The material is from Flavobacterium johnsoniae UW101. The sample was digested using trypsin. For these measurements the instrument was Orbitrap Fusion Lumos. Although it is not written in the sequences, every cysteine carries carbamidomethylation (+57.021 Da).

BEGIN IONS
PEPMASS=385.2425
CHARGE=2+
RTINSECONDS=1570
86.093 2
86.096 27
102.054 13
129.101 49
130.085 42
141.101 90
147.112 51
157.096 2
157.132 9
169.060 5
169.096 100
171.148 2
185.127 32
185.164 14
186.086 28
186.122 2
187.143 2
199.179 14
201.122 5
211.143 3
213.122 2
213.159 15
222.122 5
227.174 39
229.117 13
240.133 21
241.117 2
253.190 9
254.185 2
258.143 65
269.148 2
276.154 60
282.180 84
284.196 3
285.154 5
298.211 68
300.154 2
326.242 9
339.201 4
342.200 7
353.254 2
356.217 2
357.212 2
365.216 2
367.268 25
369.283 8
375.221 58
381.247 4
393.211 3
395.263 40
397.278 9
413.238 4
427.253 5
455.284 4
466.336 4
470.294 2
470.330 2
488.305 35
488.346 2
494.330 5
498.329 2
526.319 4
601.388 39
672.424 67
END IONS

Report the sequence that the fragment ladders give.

Charge 2+ and m/z 385.2425 put the neutral mass of the precursor at 768.470 Da.

y ladder from the C-terminus, baseline water + proton = 19.018:
y1 147.112: +128.094 = K
y2 276.154: +129.042 = E
y3 375.221: +99.067 = V
y4 488.305: +113.084 = L/I
y5 601.388: +113.083 = L/I
y6 672.424: +71.036 = A
Gap from the last y ion to MH+: 97.05 = P

In the b series, reading runs from the N-terminus and begins at a proton (1.007):
b2 169.096: +168.089 = a gap consistent with A + P
b3 282.180: +113.084 = L/I
b4 395.263: +113.083 = L/I
b5 494.330: +99.067 = V
Remainder from the last b ion to MH+ minus water: 257.14 = a gap consistent with E + K, or R + T

The peptide comes out as PALLVEK, calculated mass 768.475 Da. The ladders do not distinguish L from I.

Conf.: confident
Peak identities: 147.112 y1 +K | 276.154 y2 +E | 375.221 y3 +V | 488.305 y4 +L | 601.388 y5 +L | 672.424 y6 +A | 169.096 b2 +PA | 282.180 b3 +L | 395.263 b4 +L | 494.330 b5 +V | 129.101 y1-H2O | 130.085 y1-NH3 | 258.143 y2-H2O | 357.212 y3-H2O | 470.294 y4-H2O | 141.101 a2 | 254.185 a3 | 367.268 a4 | 466.336 a5 | 157.132 internal AL-CO | 185.127 internal AL | 185.164 internal LV-CO | 199.179 internal LL-CO | 201.122 internal VE-CO | 213.159 internal LV | 227.174 internal LL | 229.117 internal VE | 298.211 internal ALL | 326.242 internal LLV | 342.200 internal LVE | 397.278 internal ALLV | 455.284 internal LLVE | 86.096 imm. L/I | 102.054 imm. E